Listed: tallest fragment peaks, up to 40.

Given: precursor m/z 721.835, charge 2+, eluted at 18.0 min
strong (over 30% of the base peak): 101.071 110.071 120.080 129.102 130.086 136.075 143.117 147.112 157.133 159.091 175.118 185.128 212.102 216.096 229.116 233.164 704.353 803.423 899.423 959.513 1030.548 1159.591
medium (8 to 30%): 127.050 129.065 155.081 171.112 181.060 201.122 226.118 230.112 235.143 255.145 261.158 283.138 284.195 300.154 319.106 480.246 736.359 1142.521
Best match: AGTAGWYNAAAFDK
Reliability: near certain
Formula: C66H91N17O20
Explained intensity: 39%
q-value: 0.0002
Measured neutral mass: 1441.655 Da
Residues the ladder does not order: A1-G2, G5-W6, N8-A10, A11-D13
Assignments:
147.112: y1
480.246: y4
736.359: y7
899.423: y8
1142.521: y10
129.065: b2
230.112: b3
129.102: y1-H2O
130.086: y1-NH3
212.102: b3-H2O
283.138: b4-H2O
101.071: a2
120.080: imm F
136.075: imm Y
159.091: imm W
Likely also present: LAVEAGVVTEAVER (2+), giving y1 175.118, b2 185.128, b3 284.195, y6 704.353, y7 803.423, y9 959.513, y10 1030.548, y11 1159.591

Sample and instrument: enzyme=trypsin. The spectra come from Q Exactive HF, and fragmentation was by HCD.